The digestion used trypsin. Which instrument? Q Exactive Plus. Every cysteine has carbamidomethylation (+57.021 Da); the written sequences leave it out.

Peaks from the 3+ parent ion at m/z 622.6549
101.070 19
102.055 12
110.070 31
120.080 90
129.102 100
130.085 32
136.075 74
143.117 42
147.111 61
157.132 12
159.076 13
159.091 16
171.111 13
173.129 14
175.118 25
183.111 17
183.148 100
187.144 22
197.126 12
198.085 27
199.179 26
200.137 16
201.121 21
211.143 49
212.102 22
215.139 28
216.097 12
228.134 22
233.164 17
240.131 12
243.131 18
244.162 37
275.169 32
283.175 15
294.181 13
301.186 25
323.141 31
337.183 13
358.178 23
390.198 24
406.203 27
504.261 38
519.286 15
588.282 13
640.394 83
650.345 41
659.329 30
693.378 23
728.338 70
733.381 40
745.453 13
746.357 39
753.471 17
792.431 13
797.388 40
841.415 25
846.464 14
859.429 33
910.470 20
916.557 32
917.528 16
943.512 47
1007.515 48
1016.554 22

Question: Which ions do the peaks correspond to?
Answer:
y1 147.111
y3 275.169
y4 390.198
y6 650.345
y7 797.388
y8 910.470
y9 1007.515
y9^2 504.261
b3 323.141
b6 588.282
b7 659.329
b8 746.357
b9 859.429
y1-H2O 129.102
y1-NH3 130.085
y2-H2O 200.137
y2-NH3 201.121
y7-CH4SO 733.381
y8-CH4SO 846.464
y9-CH4SO 943.512
b8-H2O 728.338
b9-H2O 841.415
internal PAA 240.131
internal PPAA 337.183
internal PLM[+15.9949] 358.178
H immonium 110.070
F immonium 120.080

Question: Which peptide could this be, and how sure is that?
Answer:
* ANHPPAASLPLM[+15.9949]FIDGAK (high)

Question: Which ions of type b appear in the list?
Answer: b3, b6, b7, b8 and b9.

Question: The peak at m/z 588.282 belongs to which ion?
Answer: Ion: b6. m/z: 588.282. Corresponds to the first 6 residues (ANHPPA), charge 1+.

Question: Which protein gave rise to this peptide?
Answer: HPP transmembrane region domain-containing protein (Q8LAK4), residues 190 to 207 (not unique: other genes encoding it, 1).